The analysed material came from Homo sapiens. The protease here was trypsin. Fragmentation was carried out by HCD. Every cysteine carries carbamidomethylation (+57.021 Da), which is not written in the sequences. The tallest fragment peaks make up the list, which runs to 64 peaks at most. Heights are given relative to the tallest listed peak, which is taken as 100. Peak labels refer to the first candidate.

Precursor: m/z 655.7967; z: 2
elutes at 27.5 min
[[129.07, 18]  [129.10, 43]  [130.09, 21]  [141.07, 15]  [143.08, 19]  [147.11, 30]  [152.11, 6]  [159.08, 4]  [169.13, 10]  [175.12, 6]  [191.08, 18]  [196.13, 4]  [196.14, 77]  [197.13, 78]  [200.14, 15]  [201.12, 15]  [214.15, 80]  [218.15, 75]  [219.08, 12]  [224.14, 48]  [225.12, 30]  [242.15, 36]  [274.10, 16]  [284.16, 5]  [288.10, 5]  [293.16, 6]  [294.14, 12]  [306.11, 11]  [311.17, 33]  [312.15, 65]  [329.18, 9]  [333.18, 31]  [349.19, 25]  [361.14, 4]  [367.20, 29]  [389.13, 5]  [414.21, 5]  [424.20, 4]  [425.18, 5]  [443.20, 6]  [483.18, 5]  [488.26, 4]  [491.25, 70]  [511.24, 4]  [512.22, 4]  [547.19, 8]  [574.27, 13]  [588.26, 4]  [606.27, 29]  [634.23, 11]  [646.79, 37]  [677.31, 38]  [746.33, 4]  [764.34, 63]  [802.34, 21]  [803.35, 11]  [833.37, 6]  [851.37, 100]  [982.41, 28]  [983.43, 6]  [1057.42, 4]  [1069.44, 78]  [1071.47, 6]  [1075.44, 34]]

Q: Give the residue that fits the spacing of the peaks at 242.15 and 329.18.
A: Peak-to-peak difference 87.03; matches serine (S), residue mass 87.03.

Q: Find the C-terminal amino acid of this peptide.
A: Lysine, K.

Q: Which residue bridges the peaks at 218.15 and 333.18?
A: Taking the difference yields 115.03, in agreement with aspartate (D), residue mass 115.03.

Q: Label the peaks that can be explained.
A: y1 +K (147.11), y2 +A (218.15), y3 +D (333.18), y5 +SA (491.25), y6 +D (606.27), y7 +A (677.31), y8 +S (764.34), y9 +S (851.37), y10 +M (982.41), y11 +S (1069.44), b2 +QL (242.15), b3 +S (329.18), y1-H2O (129.10), y1-NH3 (130.09), y2-H2O (200.14), y2-NH3 (201.12), y6-H2O (588.26), y8-H2O (746.33), y9-H2O (833.37), b2-H2O (224.14), b2-NH3 (225.12), b3-H2O (311.17), b3-NH3 (312.15), b4-NH3 (443.20), b8-H2O (802.34), b11-H2O (1075.44), a2 (214.15), parent-H2O²⁺ (646.79), int(SA-H2O) (141.07), int(SA) (159.08), int(SM-CO) (191.08), int(SM) (219.08), int(SAD) (274.10), int(SMS-H2O) (288.10), int(SMS) (306.11), int(SSAD) (361.14), int(DSAD) (389.13)

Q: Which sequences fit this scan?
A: QLSMSSADSADAK [0.99]